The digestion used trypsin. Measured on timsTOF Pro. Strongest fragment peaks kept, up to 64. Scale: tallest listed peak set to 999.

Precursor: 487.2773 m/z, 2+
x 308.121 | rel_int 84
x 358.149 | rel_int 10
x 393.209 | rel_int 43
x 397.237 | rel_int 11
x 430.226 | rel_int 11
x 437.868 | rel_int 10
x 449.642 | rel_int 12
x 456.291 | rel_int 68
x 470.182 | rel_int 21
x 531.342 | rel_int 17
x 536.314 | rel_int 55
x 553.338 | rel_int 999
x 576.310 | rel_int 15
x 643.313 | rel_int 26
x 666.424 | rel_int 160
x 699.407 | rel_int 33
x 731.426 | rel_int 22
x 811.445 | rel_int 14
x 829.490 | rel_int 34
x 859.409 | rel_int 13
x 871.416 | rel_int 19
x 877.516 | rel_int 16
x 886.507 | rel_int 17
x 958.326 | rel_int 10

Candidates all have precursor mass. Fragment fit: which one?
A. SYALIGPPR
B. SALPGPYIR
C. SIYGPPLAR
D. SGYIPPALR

Answer: D
b and y ions matched to peaks: 1 for A, 1 for B, 3 for C and 6 for D.

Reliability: secure, 99%
Peak assignments: y5 (553.338), y6 (666.424), b3 (308.121), y4 (456.291), y5-NH3 (536.314), y7 (829.490), y8 (886.507)